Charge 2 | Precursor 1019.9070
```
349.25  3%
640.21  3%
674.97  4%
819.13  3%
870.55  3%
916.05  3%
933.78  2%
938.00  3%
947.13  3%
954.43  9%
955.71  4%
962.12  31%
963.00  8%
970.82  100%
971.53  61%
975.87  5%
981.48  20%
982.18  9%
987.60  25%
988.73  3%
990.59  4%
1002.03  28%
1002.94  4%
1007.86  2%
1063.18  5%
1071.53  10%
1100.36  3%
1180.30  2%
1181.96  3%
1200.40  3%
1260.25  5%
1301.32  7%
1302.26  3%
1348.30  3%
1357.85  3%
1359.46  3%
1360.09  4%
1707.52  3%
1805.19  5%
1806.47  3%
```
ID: KTLLS[Phospho]DTETEC[Carbamidomethyl]GC[Carbamidomethyl]DDSK, probability 0.65 / KT[Phospho]LLSDTETEC[Carbamidomethyl]GC[Carbamidomethyl]DDSK, probability 0.25
These differ only in where the modification sits.
Protein match: Synaptonemal complex protein 2 (Sycp2, Q9CUU3)
Observed mass: 2037.799 Da
Annotation (top candidate): {"349.25": "y3", "640.21": "b6-H3PO4", "870.55": "b8-H3PO4", "970.82": "precursor-H3PO4++", "1071.53": "y9", "1100.36": "b10-H3PO4", "1200.40": "y10", "1301.32": "y11", "1302.26": "y11 13C", "1707.52": "b15-H3PO4"}

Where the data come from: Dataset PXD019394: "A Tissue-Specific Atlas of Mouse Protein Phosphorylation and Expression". This one is from Mus musculus. The sample: run type: fraction series; material: testis; extract: phosphopeptides, SCX-IMAC enrichment; fraction: 9. The sample was digested using trypsin. Acquisition details: instrument LTQ Orbitrap, fragmentation CID. Fragment masses are of low resolution, good to about 0.5 m/z.